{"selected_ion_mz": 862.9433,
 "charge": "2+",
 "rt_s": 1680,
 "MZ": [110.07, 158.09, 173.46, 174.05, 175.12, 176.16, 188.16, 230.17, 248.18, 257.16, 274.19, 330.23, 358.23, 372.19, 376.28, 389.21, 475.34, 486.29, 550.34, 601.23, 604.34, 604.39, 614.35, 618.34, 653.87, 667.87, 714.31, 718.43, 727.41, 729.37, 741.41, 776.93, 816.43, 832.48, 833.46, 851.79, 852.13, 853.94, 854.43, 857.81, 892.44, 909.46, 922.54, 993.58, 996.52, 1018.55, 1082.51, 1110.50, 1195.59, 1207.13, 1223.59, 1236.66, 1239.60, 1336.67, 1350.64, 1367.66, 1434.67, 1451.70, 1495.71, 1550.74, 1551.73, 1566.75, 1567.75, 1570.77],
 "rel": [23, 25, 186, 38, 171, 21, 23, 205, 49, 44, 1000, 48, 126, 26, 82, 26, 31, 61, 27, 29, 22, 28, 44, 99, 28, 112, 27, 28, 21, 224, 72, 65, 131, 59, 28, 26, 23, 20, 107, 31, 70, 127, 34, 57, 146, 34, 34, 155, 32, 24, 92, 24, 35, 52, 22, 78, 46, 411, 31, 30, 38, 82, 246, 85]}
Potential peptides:
- (+229.16)-QQQDYW(+31.99)LIDVR (prob. 0.90)
PTMs: a TMT 6/10/11-plex tag on the N-terminus and dioxidation on W6 | Chemical formula: C74[13C]4H118N19[15N]O24 | Theoretical neutral mass: 1723.8732 Da | Explained intensity: 63% | Bonds covered: 10 of 10 | Organism: Homo sapiens | Precursor neutral mass: 1723.872 Da
Explained peaks:
158.09  y1-NH3
175.12  y1
230.17  intact tag
257.16  y2-NH3
274.19  y2
330.23  a1
358.23  b1
372.19  y3-NH3
389.21  y3
486.29  b2
614.35  b3
729.37  b4
816.43  y6-NH3
853.94  parent-H2O²⁺
854.43  parent-NH3²⁺
892.44  b5
996.52  y7
1082.51  a6
1110.50  b6
1195.59  a7
1223.59  b7
1239.60  y9
1336.67  b8
1350.64  y10-NH3
1367.66  y10
1434.67  b9-NH3
1451.70  b9

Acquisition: Sampled organism(s): Homo sapiens. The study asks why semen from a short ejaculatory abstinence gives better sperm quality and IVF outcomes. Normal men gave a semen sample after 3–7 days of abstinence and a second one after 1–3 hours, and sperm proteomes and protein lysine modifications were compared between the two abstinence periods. Sample conditions: material: sperm from semen; clinical group: normal. Enzyme used for proteolysis: trypsin. Peptides were fragmented with HCD and the spectra were recorded on Orbitrap Fusion.